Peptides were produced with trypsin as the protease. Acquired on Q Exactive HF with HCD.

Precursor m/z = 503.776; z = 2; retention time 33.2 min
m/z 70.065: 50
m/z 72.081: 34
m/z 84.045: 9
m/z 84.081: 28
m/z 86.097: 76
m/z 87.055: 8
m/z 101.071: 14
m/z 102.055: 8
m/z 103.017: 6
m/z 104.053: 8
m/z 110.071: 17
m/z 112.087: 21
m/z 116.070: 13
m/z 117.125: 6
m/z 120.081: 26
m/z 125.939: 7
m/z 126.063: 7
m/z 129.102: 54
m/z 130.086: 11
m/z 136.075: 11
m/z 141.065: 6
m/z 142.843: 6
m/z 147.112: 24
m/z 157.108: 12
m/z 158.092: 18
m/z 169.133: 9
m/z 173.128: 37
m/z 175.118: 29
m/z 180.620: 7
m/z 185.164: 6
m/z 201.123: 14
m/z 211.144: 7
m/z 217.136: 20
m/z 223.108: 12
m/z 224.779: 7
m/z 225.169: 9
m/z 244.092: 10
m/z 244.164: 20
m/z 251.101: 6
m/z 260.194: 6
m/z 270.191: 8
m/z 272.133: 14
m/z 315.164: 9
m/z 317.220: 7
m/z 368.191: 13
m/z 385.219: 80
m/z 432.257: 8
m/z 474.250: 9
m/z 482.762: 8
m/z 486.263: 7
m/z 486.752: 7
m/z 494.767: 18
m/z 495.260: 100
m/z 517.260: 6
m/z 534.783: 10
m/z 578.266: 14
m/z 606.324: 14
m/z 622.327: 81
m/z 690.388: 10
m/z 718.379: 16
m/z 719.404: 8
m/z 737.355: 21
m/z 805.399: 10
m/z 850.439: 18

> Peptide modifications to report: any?
Yes, the following: deamidation on N3.

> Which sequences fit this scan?
RIN[Deamidated]FSVGGR (prob. 0.99)

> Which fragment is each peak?
immonium V 72.08, immonium L/I 86.10, immonium R-NH3 112.09, immonium F 120.08, y1-H2O 157.11, y1-NH3 158.09, y1 175.12, b2 270.19, y3-NH3 272.13, b3-NH3 368.19, b3 385.22, precursor-H2O^2+ 494.77, precursor-NH3^2+ 495.26, y6 622.33, a6 690.39, b6 718.38, y7 737.36, y8 850.44

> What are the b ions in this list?
b2, b3 and b6.